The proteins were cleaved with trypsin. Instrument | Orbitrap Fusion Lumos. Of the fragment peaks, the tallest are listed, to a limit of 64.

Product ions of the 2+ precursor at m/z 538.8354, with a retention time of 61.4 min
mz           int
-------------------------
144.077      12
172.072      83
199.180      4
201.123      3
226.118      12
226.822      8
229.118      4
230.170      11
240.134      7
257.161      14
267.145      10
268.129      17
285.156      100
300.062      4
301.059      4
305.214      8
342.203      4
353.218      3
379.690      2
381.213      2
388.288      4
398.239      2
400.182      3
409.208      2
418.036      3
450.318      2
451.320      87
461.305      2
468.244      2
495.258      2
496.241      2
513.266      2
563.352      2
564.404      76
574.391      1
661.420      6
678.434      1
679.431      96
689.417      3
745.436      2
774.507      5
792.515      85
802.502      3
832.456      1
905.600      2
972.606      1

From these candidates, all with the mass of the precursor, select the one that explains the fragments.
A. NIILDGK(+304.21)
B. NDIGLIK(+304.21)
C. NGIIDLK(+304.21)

Option C. Looking at matched b and y ions, we get 1 for A, 4 for B and 9 for C.

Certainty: 0.98
What each peak is:
144.08	a2
172.07	b2
201.12	internal ID-CO
229.12	internal ID
257.16	a3
267.15	b3-H2O
268.13	b3-NH3
285.16	b3
305.21	tag ion
342.20	internal IID
381.21	b4-NH3
398.24	b4
451.32	y1
495.26	b5-H2O
496.24	b5-NH3
513.27	b5
564.40	y2
661.42	y3-H2O
679.43	y3
774.51	y4-H2O
792.52	y4
905.60	y5